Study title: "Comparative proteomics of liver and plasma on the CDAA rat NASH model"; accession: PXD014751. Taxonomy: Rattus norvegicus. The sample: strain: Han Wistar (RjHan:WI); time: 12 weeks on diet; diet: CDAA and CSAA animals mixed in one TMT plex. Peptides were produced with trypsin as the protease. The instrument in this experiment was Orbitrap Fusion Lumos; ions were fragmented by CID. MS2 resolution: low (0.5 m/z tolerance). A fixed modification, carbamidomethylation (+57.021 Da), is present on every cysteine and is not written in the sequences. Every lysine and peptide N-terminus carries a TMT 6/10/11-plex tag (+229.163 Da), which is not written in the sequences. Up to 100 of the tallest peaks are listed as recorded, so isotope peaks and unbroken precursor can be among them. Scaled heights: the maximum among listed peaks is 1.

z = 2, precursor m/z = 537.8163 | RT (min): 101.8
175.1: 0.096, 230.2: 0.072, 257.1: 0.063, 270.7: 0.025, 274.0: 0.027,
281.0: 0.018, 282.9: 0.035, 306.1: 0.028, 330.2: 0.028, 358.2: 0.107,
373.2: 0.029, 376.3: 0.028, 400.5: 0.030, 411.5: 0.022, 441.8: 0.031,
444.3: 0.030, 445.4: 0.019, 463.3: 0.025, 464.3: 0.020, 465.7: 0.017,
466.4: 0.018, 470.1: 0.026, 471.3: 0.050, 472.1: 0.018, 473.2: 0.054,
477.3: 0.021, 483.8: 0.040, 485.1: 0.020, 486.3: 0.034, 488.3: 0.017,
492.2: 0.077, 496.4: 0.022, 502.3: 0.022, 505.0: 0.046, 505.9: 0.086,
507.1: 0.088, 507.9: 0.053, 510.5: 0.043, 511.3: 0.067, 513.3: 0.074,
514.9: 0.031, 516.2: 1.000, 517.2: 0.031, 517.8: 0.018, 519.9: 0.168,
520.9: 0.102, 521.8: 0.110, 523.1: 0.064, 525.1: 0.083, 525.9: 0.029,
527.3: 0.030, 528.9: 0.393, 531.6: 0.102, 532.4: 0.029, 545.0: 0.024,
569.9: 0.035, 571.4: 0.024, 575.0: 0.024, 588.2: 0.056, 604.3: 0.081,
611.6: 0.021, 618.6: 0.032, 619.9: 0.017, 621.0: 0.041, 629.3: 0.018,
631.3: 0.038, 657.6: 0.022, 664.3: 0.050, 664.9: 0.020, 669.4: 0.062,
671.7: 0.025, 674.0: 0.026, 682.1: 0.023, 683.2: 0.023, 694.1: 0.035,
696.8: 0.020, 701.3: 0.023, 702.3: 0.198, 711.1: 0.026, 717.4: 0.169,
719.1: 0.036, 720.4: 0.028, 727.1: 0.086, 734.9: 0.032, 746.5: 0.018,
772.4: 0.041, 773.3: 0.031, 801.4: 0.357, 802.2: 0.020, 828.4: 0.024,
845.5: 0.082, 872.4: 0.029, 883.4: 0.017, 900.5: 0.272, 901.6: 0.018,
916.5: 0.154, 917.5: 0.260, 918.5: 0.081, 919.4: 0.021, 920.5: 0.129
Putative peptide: QLCAVVR, 0.99
Precursor error: -3.5 ppm
Intensity explained: 28%
Bond coverage: 6 of 6
Peptide ends: one end was not made by the enzyme
Order not fixed by the main ion series: none
Annotation: 175.1 -> y1 +R, 373.2 -> y3 +VV, 444.3 -> y4 +A, 604.3 -> y5 +C, 717.4 -> y6 +L, 358.2 -> b1 +Q, 471.3 -> b2 +L, 631.3 -> b3 +C, 702.3 -> b4 +A, 801.4 -> b5 +V, 900.5 -> b6 +V, 330.2 -> a1, 528.9 -> prec-H2O²⁺, 802.2 -> b5 13C, 901.6 -> b6 13C